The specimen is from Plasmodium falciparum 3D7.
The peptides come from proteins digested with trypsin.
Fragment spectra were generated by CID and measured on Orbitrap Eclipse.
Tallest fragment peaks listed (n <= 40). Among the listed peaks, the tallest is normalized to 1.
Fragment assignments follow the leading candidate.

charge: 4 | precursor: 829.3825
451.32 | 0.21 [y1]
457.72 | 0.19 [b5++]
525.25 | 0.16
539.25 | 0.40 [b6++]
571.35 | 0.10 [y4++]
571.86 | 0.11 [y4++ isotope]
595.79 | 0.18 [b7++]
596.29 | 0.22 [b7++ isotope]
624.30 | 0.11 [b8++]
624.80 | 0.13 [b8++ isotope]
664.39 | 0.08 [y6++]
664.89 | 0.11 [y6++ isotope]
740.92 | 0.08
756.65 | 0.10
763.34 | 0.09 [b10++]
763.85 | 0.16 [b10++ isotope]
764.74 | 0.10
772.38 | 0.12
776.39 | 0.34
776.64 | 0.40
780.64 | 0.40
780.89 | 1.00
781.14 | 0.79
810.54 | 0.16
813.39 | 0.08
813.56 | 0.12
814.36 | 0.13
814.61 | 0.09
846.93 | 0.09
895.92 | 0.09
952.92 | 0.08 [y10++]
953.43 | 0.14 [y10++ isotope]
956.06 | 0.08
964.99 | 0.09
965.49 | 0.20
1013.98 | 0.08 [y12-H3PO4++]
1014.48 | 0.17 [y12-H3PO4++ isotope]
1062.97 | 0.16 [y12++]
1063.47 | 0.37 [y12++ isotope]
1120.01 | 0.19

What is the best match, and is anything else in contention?
#1 [+304.2071]-EHDNNYLGYDNT[+79.9663]S[+79.9663]GEEEK[+304.2071]K[+304.2071] - 95%

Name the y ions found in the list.
y1, y4, y6, y10 and y12.

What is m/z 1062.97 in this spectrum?
Peak m/z 1062.97 -> y12++: the last 12 residues (GYDNTSGEEEKK), charge 2+.

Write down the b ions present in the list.
b5, b6, b7, b8 and b10.